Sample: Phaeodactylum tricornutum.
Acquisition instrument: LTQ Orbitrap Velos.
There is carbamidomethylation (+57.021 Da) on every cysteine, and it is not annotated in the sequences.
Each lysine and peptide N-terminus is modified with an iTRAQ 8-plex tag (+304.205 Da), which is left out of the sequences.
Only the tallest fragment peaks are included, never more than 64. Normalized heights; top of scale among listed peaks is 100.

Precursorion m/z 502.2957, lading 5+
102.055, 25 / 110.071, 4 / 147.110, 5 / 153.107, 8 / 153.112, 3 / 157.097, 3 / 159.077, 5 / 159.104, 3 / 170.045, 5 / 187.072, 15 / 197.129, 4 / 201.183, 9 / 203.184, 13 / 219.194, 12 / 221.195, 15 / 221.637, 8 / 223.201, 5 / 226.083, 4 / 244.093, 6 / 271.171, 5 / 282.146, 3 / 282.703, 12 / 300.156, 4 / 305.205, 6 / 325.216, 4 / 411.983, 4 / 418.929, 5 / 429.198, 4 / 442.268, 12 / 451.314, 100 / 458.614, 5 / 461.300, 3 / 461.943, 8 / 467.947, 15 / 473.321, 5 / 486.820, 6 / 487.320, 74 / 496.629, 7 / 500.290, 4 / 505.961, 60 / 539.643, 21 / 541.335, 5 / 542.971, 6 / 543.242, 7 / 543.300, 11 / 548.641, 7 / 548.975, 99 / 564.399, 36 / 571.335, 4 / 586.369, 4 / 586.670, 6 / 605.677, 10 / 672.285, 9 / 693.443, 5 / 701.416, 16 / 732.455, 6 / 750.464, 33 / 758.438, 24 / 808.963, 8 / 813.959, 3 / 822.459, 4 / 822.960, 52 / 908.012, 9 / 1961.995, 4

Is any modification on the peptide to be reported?
No, none.

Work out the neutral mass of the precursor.
Neutral mass = 5 × (m/z − 1.00728) = 2506.442 Da.

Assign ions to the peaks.
y1+	451.314
y2+	564.399
y2++	282.703
y3+	693.443
y4+	750.464
b1+	442.268
b1++	221.637
b2+	541.335
b2++	271.171
b3++	487.320
b3+++	325.216
b5++	586.369
b7++	701.416
b7+++	467.947
b8++	758.438
b8+++	505.961
b9++	822.960
b9+++	548.975
b10+++	586.670
b11++	908.012
b11+++	605.677
y4-H2O+	732.455
b9-H2O++	813.959
internal GE-CO	159.077
internal GE	187.072
internal EN-H2O	226.083
internal EN	244.093
internal PTT-H2O	282.146
internal PTT	300.156
internal PTTE	429.198
internal PTTEN	543.242
internal PTTENE	672.285
immonium E	102.055
immonium H	110.071

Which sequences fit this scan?
HVKPTTENEIGEIK
Est. probability: 99%